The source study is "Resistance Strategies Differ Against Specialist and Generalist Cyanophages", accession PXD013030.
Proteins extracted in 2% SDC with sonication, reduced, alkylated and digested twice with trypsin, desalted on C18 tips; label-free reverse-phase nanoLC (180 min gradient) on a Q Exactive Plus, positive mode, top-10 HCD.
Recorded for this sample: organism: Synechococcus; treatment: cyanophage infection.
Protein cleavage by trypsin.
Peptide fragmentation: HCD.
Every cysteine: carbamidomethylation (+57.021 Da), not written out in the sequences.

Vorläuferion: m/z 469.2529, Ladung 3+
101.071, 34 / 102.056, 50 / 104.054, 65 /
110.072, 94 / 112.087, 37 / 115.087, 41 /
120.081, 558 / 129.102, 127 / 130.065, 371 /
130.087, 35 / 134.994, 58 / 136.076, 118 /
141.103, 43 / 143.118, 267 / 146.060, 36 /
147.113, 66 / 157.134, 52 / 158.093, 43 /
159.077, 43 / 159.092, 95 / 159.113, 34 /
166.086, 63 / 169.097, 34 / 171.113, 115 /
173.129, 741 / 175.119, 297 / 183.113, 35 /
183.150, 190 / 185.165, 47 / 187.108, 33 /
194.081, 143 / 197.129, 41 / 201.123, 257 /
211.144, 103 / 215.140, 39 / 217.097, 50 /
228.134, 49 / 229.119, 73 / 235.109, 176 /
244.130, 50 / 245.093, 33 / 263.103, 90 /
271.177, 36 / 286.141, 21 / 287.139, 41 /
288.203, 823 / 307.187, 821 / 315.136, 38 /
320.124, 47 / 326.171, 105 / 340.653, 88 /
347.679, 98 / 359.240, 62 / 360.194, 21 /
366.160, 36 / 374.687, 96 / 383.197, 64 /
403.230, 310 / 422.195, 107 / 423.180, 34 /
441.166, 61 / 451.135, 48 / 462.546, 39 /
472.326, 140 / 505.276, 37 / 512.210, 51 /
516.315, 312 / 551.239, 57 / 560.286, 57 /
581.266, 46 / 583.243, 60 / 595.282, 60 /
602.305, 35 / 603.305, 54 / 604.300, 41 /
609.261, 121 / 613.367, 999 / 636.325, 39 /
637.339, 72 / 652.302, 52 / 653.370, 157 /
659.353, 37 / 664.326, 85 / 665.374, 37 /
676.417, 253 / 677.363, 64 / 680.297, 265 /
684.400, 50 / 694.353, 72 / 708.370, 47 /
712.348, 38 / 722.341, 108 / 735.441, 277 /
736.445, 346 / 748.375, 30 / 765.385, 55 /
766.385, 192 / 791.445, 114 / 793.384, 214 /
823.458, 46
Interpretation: IPHMGWAPLDLR, near certain, 99%
Modifications: none; Elemental formula: C65H100N18O15S; Calculated monoisotopic mass: 1404.7336 Da; Explained intensity: 42%; Cleavages seen: 7 of 11; Order not fixed by the main ion series: I1-P2, H3-W6
Labelled peaks: [(104.054, "immonium M"), (110.072, "immonium H"), (112.087, "immonium R-NH3"), (158.093, "y(1)-NH3"), (159.092, "immonium W"), (175.119, "y(1)"), (183.150, "a(2)"), (211.144, "b(2)"), (271.177, "y(2)-NH3"), (288.203, "y(2)"), (307.187, "y(5) 2+"), (326.171, "internal PLD"), (366.160, "internal PHM"), (403.230, "y(3)"), (423.180, "internal PHMG"), (512.210, "internal HMGW"), (516.315, "y(4)"), (609.261, "internal PHMGW"), (613.367, "y(5)"), (680.297, "internal PHMGWA"), (684.400, "y(6)"), (694.353, "a(6)"), (722.341, "b(6)"), (765.385, "a(7)"), (793.384, "b(7)")]